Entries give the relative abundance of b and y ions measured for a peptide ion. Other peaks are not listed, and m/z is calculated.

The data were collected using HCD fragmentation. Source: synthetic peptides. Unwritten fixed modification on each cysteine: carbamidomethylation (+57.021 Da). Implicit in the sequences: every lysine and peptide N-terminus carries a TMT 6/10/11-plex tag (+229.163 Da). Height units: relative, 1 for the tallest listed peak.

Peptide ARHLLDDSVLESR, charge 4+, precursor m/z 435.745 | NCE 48
175.119 [0.860] (y_1)
229.158 [0.070] (b_2²⁺)
262.151 [1.000] (y_2)
297.687 [0.300] (b_3²⁺)
301.207 [0.200] (b_1)
354.229 [0.280] (b_4²⁺)
391.194 [0.510] (y_3)
410.771 [0.160] (b_5²⁺)
457.308 [0.180] (b_2)
468.285 [0.660] (b_6²⁺)
504.278 [0.500] (y_4)
525.798 [0.670] (b_7²⁺)
569.314 [0.070] (b_8²⁺)
594.367 [0.050] (b_3)
603.346 [0.030] (y_5)
707.451 [0.040] (b_4)
935.562 [0.020] (b_6)
1050.589 [0.050] (b_7)

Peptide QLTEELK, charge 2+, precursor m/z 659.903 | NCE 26
358.229 [1.000] (b_1)
376.276 [0.680] (y_1)
471.313 [0.610] (b_2)
489.360 [0.560] (y_2)
572.361 [0.280] (b_3)
618.402 [0.460] (y_3)
701.403 [0.360] (b_4)
747.445 [0.290] (y_4)
830.446 [0.510] (b_5)
848.493 [0.710] (y_5)
943.530 [0.370] (b_6)
961.577 [0.760] (y_6)

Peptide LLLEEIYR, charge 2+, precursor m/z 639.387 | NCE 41
175.119 [0.810] (y_1)
338.182 [0.130] (y_2)
343.254 [0.570] (b_1)
451.266 [0.350] (y_3)
456.338 [0.530] (b_2)
569.422 [0.460] (b_3)
580.309 [0.300] (y_4)
698.465 [0.700] (b_4)
709.352 [0.120] (y_5)
822.436 [0.220] (y_6)
827.508 [1.000] (b_5)
935.520 [0.360] (y_7)
940.592 [0.170] (b_6)

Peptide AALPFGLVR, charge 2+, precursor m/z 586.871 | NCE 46
175.119 [0.550] (y_1)
274.187 [0.060] (y_2)
301.207 [0.390] (b_1)
372.244 [0.770] (b_2)
444.293 [0.060] (y_4)
485.328 [1.000] (b_3)
582.381 [0.040] (b_4)
591.361 [0.030] (y_5)
688.414 [0.210] (y_6)
729.450 [0.100] (b_5)
786.471 [0.280] (b_6)
801.498 [0.040] (y_7)
872.535 [0.090] (y_8)
899.555 [0.030] (b_7)

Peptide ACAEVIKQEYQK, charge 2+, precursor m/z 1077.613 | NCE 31
301.207 [0.460] (b_1)
376.276 [1.000] (y_1)
461.238 [0.400] (b_2)
504.334 [0.500] (y_2)
532.275 [0.390] (b_3)
641.382 [0.240] (y_6²⁺)
661.318 [0.770] (b_4)
667.398 [0.930] (y_3)
747.458 [0.280] (y_8²⁺)
760.386 [0.760] (b_5)
796.440 [0.440] (y_4)
811.980 [0.270] (y_9²⁺)
873.470 [0.870] (b_6)
889.979 [0.540] (b_11²⁺)
924.499 [0.630] (y_5)
927.513 [0.390] (y_11²⁺)
1230.728 [0.670] (b_7)
1281.757 [0.900] (y_6)
1358.787 [0.380] (b_8)
1394.841 [0.590] (y_7)
1487.829 [0.540] (b_9)
1493.909 [0.270] (y_8)

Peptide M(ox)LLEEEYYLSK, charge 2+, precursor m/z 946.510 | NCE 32
376.276 [0.580] (y_1)
377.206 [0.440] (b_1)
463.308 [1.000] (y_2)
490.290 [0.280] (b_2)
576.392 [0.620] (y_3)
603.374 [0.230] (b_3)
732.416 [0.200] (b_4)
739.455 [0.590] (y_4)
861.459 [0.160] (b_5)
902.518 [0.560] (y_5)
990.502 [0.220] (b_6)
1031.561 [0.410] (y_6)
1153.565 [0.180] (b_7)
1160.604 [0.540] (y_7)
1289.646 [0.530] (y_8)
1316.628 [0.170] (b_8)
1402.730 [0.410] (y_9)
1429.712 [0.140] (b_9)
1515.814 [0.370] (y_10)